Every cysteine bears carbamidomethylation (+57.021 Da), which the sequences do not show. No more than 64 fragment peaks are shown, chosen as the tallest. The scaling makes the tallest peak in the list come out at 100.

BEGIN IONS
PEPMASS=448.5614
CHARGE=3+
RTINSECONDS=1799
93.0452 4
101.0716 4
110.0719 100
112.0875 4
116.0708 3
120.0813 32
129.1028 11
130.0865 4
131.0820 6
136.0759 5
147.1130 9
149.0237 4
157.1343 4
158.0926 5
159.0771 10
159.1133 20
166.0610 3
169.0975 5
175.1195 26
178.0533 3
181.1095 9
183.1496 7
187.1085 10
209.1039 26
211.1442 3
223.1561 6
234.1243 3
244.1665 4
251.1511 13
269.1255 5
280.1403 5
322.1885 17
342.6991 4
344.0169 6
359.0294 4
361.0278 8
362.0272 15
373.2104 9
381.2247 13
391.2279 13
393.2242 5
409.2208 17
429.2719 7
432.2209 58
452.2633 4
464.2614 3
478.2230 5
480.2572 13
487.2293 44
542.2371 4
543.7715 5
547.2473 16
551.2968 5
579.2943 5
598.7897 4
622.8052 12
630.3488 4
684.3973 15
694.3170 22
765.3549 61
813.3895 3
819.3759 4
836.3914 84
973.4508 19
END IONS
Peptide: VSALHAAFDGAER [0.99]
Elemental formula: C58H90N18O19; Theoretical neutral mass: 1342.6630 Da; Explained intensity: 75%; Bonds covered: 10 of 12; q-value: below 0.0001; Source protein: ATP-dependent RNA helicase DBP5 (DBP5, Q4HY71); Taxon: Gibberella zeae; Residues the ladder does not order: G10-E12
Ions assigned:
110.07  immonium H
112.09  immonium R-NH3
120.08  immonium F
131.08  internal-SA-CO
158.09  y1-NH3
159.08  internal-SA
159.11  a2
169.10  b2-H2O
175.12  y1
181.11  internal-HA-CO
187.11  b2
209.10  internal-HA
223.16  internal-LH-CO
251.15  internal-LH
280.14  internal-HAA
322.19  internal-ALH
393.22  internal-ALHA
409.22  internal-SALH
432.22  y4
478.22  y9-H2O++
487.23  y9++
543.77  y10++
547.25  y5
579.29  y11++
622.81  y12++
694.32  y6
765.35  y7
836.39  y8
973.45  y9

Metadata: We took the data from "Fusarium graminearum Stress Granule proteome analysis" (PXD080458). The sample was prepared from Fusarium graminearum. Experimental condition: extract: stress granule-enriched fraction. Digestion: trypsin. For these measurements the instrument was Q Exactive.